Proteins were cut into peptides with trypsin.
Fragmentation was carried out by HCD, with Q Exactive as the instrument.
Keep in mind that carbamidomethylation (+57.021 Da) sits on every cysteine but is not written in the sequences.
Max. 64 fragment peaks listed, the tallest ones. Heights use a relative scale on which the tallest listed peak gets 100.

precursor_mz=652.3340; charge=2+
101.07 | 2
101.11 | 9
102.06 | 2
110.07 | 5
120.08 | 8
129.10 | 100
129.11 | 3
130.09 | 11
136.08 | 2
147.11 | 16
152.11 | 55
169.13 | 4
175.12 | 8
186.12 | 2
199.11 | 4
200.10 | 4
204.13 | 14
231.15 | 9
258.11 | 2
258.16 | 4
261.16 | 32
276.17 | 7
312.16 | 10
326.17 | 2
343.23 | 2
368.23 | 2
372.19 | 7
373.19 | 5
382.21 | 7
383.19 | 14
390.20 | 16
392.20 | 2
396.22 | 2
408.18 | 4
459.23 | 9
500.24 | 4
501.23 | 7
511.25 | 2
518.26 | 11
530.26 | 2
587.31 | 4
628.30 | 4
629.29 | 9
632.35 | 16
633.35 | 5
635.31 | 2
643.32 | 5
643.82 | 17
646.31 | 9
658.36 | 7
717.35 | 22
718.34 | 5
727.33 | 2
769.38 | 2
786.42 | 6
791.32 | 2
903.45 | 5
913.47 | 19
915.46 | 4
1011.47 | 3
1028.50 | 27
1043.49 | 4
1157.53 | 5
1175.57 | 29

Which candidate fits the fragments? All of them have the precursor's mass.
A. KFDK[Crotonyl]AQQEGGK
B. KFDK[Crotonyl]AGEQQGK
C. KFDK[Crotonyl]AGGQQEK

KFDK[Crotonyl]AQQEGGK, choice A. Matching b and y ions: 14 for A, 10 for B and 9 for C.

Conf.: confident, 99%
Marked peaks:
101.07: imm Q
101.11: a1
102.06: imm E
120.08: imm F
129.10: y1-H2O
130.09: y1-NH3
147.11: y1
186.12: y2-H2O
200.10: internal AQ
204.13: y2
258.11: internal QE
258.16: b2-H2O
261.16: y3
276.17: b2
312.16: internal DK[Crotonyl]
372.19: y4-H2O
373.19: b3-H2O
383.19: internal DK[Crotonyl]A
390.20: y4
459.23: internal FDK[Crotonyl]
501.23: y5-NH3
511.25: internal DK[Crotonyl]AQ
518.26: y5
530.26: internal FDK[Crotonyl]A
587.31: b4
628.30: y6-H2O
629.29: y6-NH3
643.82: prec-NH3²⁺
646.31: y6
658.36: b5
717.35: y7
786.42: b6
913.47: y8
1011.47: y9-NH3
1028.50: y9
1175.57: y10